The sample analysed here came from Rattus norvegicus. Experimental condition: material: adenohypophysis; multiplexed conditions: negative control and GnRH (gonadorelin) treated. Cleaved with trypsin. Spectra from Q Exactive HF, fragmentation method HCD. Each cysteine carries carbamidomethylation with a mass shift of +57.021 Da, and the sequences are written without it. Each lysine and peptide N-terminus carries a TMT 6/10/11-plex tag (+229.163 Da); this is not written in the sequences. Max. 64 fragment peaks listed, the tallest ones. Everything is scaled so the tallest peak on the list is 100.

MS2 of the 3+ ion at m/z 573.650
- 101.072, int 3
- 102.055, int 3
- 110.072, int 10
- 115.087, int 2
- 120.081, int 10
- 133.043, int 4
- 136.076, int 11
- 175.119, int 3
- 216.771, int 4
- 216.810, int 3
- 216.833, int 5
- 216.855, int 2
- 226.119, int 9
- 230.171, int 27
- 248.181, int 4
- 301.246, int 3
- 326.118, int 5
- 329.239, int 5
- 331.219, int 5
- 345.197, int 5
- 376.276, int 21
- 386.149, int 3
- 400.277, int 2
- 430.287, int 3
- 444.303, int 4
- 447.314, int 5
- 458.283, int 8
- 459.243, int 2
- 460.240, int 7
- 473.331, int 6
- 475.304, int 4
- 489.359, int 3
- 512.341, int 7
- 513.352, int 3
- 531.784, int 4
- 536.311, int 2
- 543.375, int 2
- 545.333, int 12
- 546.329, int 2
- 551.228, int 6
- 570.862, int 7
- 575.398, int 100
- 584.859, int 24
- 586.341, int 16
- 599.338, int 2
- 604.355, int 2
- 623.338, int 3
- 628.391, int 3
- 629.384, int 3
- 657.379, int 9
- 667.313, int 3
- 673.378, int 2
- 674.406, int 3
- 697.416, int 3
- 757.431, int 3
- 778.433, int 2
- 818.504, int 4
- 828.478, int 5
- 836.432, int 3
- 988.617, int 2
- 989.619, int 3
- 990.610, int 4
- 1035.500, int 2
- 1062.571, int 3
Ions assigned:
* 326.118 = y_2
* 551.228 = y_4
* 1062.571 = y_7
* 531.784 = y_7^2+
* 345.197 = b_1
* 458.283 = b_2
* 586.341 = b_3
* 657.379 = b_4
* 584.859 = b_7^2+
* 697.416 = b_9^2+
* 430.287 = a_2
* 629.384 = a_4
* 226.119 = int APG
* 386.149 = int PQC
* 512.341 = int PGK
* 101.072 = immonium Q
* 120.081 = immonium F
* 133.043 = immonium C(cam)
* 230.171 = intact tag
Interpretation: DIQAPGKPQCF
Chance of being right: 0.99
Modified residues: only the fixed ones
Share of listed intensity explained: 34%
Precursor neutral mass: 1717.928 Da
Residues whose order the peaks leave open: P5-K7, P8-Q9, C10-F11